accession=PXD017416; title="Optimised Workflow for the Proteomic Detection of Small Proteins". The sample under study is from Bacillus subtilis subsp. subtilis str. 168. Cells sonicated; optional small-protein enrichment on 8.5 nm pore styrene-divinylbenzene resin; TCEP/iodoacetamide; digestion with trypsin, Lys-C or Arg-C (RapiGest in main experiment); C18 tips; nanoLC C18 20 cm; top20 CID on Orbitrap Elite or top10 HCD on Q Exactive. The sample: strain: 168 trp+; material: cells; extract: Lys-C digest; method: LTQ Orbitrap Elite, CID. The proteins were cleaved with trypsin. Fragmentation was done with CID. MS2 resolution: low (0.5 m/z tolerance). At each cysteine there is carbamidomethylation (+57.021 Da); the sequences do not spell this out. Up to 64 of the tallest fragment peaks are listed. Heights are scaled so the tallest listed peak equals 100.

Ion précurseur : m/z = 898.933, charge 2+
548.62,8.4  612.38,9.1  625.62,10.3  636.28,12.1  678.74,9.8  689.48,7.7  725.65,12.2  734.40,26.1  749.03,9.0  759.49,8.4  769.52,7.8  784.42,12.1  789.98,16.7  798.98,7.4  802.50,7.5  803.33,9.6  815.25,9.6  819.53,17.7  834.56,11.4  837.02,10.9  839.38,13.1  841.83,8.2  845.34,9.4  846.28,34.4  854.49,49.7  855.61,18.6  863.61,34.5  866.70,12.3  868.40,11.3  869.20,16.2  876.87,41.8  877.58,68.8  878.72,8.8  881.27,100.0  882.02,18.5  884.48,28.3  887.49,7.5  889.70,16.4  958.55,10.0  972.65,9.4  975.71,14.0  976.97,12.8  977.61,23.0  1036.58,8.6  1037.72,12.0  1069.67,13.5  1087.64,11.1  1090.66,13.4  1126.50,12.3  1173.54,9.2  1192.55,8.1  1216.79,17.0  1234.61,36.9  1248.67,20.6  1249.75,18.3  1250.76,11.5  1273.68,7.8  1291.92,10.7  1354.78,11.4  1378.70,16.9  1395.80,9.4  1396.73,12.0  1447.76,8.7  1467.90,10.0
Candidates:
* ETVIGK(carb)MREFGSSNQA [high, 90%]
Modified residues: carbamylation on K6
Elemental formula: C74H121N23O27S
Calculated mass: 1795.8523 Da
Explained intensity: 24%
Bonds covered: 10 of 15
From protein: Probable fructose-bisphosphate aldolase (fbaA, P13243)
Residues: 270-285
Protein's organism: Bacillus subtilis
What each peak is:
548.62,8.4 [unknown]  612.38,9.1 [unknown]  625.62,10.3 [unknown]  636.28,12.1 [unknown]  678.74,9.8 [unknown]  689.48,7.7 [unknown]  725.65,12.2 [unknown]  734.40,26.1 [y13 2+]  749.03,9.0 [unknown]  759.49,8.4 [unknown]  769.52,7.8 [unknown]  784.42,12.1 [b7-H2O]  789.98,16.7 [unknown]  798.98,7.4 [unknown]  802.50,7.5 [b7]  803.33,9.6 [unknown]  815.25,9.6 [unknown]  819.53,17.7 [unknown]  834.56,11.4 [y15 2+]  837.02,10.9 [unknown]  839.38,13.1 [y8]  841.83,8.2 [unknown]  845.34,9.4 [unknown]  846.28,34.4 [unknown]  854.49,49.7 [b15 2+]  855.61,18.6 [unknown]  863.61,34.5 [unknown]  866.70,12.3 [unknown]  868.40,11.3 [unknown]  869.20,16.2 [unknown]  876.87,41.8 [unknown]  877.58,68.8 [unknown]  878.72,8.8 [unknown]  881.27,100.0 [unknown]  882.02,18.5 [unknown]  884.48,28.3 [unknown]  887.49,7.5 [unknown]  889.70,16.4 [unknown]  958.55,10.0 [b8]  972.65,9.4 [unknown]  975.71,14.0 [unknown]  976.97,12.8 [unknown]  977.61,23.0 [unknown]  1036.58,8.6 [unknown]  1037.72,12.0 [unknown]  1069.67,13.5 [b9-H2O]  1087.64,11.1 [b9]  1090.66,13.4 [unknown]  1126.50,12.3 [y10]  1173.54,9.2 [unknown]  1192.55,8.1 [unknown]  1216.79,17.0 [unknown]  1234.61,36.9 [b10]  1248.67,20.6 [unknown]  1249.75,18.3 [unknown]  1250.76,11.5 [unknown]  1273.68,7.8 [b11-H2O]  1291.92,10.7 [unknown]  1354.78,11.4 [y12]  1378.70,16.9 [b12]  1395.80,9.4 [unknown]  1396.73,12.0 [unknown]  1447.76,8.7 [b13-H2O]  1467.90,10.0 [y13]